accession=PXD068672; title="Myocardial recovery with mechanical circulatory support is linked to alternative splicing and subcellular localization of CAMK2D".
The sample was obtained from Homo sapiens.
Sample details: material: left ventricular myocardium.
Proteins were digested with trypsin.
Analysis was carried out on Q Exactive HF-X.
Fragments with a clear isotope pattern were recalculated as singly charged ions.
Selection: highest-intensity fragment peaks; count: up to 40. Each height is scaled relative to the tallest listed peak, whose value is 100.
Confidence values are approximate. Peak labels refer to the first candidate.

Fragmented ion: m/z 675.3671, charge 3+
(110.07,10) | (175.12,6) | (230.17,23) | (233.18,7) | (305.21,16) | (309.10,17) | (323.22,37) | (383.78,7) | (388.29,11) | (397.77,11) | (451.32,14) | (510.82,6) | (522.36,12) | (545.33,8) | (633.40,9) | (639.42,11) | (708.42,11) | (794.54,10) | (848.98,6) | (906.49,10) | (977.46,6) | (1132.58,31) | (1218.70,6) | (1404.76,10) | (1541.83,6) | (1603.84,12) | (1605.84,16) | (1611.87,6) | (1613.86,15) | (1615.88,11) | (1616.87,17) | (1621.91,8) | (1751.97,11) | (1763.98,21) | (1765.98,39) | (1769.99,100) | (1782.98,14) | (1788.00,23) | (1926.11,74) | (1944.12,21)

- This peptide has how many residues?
  Its length is 10 residues.

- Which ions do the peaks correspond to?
  305.21 (whole tag) | 397.77 (b(2)^2) | 451.32 (y(1)) | 510.82 (b(4)^2) | 522.36 (y(2)) | 545.33 (b(5)-H3PO4^2) | 708.42 (y(4)) | 794.54 (b(2)) | 906.49 (y(6)-H3PO4) | 1132.58 (y(8)-H3PO4) | 1218.70 (b(6)-H3PO4) | 1404.76 (b(8)-H3PO4)

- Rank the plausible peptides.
  - [TMTpro]-GK[TMTpro]PES[Phospho]EGEAK[TMTpro] (prob. 0.99)

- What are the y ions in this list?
  y1, y2 and y4.

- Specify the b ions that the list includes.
  b2 and b4.